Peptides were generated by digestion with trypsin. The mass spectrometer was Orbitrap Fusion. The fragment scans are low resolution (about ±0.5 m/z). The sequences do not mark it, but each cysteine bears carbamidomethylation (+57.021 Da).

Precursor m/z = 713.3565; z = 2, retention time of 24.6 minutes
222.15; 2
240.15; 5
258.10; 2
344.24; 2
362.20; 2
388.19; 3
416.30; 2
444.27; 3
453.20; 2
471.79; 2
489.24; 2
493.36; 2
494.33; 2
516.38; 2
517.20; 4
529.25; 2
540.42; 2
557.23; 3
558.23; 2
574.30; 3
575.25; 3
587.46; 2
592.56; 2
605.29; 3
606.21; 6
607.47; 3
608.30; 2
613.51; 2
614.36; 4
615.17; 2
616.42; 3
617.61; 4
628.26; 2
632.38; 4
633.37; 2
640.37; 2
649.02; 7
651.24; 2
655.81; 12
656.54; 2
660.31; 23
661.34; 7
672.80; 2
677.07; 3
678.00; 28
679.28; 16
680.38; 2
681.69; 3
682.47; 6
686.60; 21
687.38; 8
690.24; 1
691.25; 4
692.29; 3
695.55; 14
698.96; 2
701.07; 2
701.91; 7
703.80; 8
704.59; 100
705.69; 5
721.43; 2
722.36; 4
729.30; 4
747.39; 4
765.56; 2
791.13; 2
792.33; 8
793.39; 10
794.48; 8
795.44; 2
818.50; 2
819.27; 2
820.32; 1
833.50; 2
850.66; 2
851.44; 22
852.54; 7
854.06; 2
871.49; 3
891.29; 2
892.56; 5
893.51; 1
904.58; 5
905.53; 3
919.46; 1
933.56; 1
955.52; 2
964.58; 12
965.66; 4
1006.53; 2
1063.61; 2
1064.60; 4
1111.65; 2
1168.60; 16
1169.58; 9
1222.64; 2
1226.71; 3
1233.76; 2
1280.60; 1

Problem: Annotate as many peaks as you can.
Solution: b2-H2O at 240.15, y4-H2O at 344.24, b4-H2O at 444.27, y5 at 493.36, b5-H2O at 557.23, y6-H2O at 574.30, b6-H2O at 614.36, b6 at 632.38, b6 13C at 633.37, y7 at 679.28, y7 13C at 680.38, prec-H2O 2+ at 704.59, b7-H2O at 729.30, b7 at 747.39, y9 at 851.44, y9 13C at 852.54, y10 at 964.58, y10 13C at 965.66, b10 at 1064.60, y11 at 1111.65, y12 at 1168.60, y12 13C at 1169.58

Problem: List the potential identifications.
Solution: EKGFLGDSVMGTGK
How sure: almost certain, 99%

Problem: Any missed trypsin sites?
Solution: 1; cleavage was missed after K2.